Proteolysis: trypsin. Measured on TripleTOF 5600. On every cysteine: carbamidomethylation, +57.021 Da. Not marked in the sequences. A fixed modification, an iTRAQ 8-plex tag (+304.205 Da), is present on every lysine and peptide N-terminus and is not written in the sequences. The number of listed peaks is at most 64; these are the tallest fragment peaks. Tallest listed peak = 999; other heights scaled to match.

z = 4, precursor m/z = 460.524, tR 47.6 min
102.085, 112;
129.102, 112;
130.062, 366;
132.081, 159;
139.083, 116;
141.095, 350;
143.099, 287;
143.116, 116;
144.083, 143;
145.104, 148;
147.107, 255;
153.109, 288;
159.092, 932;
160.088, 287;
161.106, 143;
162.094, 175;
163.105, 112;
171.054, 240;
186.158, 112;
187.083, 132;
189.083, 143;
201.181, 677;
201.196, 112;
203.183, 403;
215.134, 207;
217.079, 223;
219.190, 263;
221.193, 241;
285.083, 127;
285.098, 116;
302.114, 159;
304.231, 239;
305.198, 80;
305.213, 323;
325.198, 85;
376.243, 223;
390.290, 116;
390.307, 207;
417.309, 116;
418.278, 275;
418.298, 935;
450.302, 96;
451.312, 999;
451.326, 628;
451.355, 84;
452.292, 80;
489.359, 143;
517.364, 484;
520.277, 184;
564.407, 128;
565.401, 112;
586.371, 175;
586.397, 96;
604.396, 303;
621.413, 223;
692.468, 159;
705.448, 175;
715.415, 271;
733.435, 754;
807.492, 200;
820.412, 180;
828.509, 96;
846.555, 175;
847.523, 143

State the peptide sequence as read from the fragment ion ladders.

The precursor has m/z 460.524 and charge 4+, which gives a neutral mass of 1838.067 Da.

Stepping through the y ions from the C-terminus, beginning from water plus a proton (19.018):
y1 451.312: +432.294 = K(+304.21)
y2 564.407: +113.095 = L/I
y3 621.413: +57.006 = G
y4 692.468: +71.055 = A
y5 807.492: +115.024 = D
Remaining mass between the last y ion and MH+: 1031.58 = an open gap

b series, read from the N-terminus, starting from a proton (1.007):
b1 418.298: +417.291 = L/I with the terminal +304.21
b2 517.364: +99.066 = V
b3 604.396: +87.032 = S
b4 733.435: +129.039 = E

From b 733.435, y 807.492 and the neutral mass: 299.15 = possibly L/I + W

So far the sequence reads LVSE<gap 299.15>DAGLK, with masses in place of the unread parts. Read L as L or I.

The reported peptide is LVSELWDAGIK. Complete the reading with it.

- LW: calculated 299.163, observed 299.15
Peptide mass: 1838.076 Da (calculated).

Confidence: 99%
Ions assigned:
451.312 y1 +K
564.407 y2 +I
621.413 y3 +G
692.468 y4 +A
807.492 y5 +D
418.298 b1 +L
517.364 b2 +V
604.396 b3 +S
733.435 b4 +E
586.397 b3-H2O
715.415 b4-H2O
828.509 b5-H2O
390.307 a1
705.448 a4
159.092 Imm-W
305.213 whole tag